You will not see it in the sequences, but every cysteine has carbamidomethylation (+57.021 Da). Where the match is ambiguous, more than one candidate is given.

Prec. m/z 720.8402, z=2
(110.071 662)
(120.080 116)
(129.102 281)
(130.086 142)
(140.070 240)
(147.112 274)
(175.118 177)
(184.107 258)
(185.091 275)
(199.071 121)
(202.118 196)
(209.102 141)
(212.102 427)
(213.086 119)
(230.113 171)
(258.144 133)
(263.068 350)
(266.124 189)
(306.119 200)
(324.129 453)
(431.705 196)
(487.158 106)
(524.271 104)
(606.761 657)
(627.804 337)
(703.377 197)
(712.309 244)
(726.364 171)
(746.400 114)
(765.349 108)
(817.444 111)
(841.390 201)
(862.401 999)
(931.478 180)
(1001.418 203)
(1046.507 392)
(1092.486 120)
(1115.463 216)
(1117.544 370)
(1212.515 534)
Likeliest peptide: ADHADNAEVELTR
Assignment confidence: 99%
Mods: none
Calculated monoisotopic mass: 1439.6641 Da
Explained intensity: 29%
Bonds covered: 7 of 12
Source protein: cAMP-dependent protein kinase type II-alpha regulatory subunit (PRKAR2A, A0A671YT49)
Observed mass: 1439.666 Da
Order taken from the database: A1-D2, E8-T12
Ion assignments: H immonium (110.071), y1+ (175.118), b3-H2O+ (306.119), b3+ (324.129), y11++ (627.804), y6+ (746.400), y7+ (817.444), y8+ (931.478), y9+ (1046.507), y10+ (1117.544)
Probable second peptide in the scan: QTPNCDTTTFEK, 2+, precursor 721.32. Ions: y1+ (147.112), b2+ (230.113), y4+ (524.271), y6+ (726.364), y7+ (841.390), y8+ (1001.418), y9+ (1115.463), y10+ (1212.515)

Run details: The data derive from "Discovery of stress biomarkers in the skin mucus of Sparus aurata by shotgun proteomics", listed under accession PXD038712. In terms of species, the sample is from Sparus aurata. Sample details: material: skin mucus; treatment: hypoxia. The proteins had been digested by trypsin. The data come from Q Exactive.